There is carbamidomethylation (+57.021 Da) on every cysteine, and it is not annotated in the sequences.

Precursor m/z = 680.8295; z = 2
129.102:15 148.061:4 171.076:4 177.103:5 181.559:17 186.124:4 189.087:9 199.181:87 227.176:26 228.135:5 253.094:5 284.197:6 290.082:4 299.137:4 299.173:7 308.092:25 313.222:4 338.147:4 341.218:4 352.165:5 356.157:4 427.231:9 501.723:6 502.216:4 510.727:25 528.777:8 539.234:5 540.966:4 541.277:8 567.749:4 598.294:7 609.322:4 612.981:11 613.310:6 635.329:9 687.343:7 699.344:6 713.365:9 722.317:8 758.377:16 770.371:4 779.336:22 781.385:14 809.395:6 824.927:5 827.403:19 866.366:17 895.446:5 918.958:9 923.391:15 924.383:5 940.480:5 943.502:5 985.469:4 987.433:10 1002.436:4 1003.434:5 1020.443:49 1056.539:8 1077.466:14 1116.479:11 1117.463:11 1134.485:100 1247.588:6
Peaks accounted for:
148.061	y1
308.092	y2
722.317	y6
779.336	y7
866.366	y8
923.391	y9
1020.443	y10
510.727	y10(2+)
1077.466	y11
539.234	y11(2+)
1134.485	y12
567.749	y12(2+)
227.176	b2
284.197	b3
341.218	b4
290.082	y2-H2O
1002.436	y10-H2O
501.723	y10-H2O(2+)
502.216	y10-NH3(2+)
1116.479	y12-H2O
1117.463	y12-NH3
598.294	b13-H2O(2+)
199.181	a2
313.222	a4
186.124	internal GK
228.135	internal IGG
299.137	internal GPGS
427.231	internal PGSGK
1003.434	y10-H2O+i
Best hit: IIGGPGSGKGTQCE (0.99)
Modified residues: only the fixed ones
Formula: C55H93N17O21S
Calculated mass: 1359.6453 Da
Precursor mass error: -0.6 ppm
Source protein: Adenylate kinase isoenzyme 5 (AK5, Q9Y6K8)
Protein positions: 381-394
Taxon: Homo sapiens
Neutral mass: 1359.644 Da
Stretches of unproven order: K9-Q12

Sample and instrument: The biological source of the sample is Homo sapiens. Digestion was done with chymotrypsin. Fragmentation: HCD; instrument: Orbitrap Eclipse.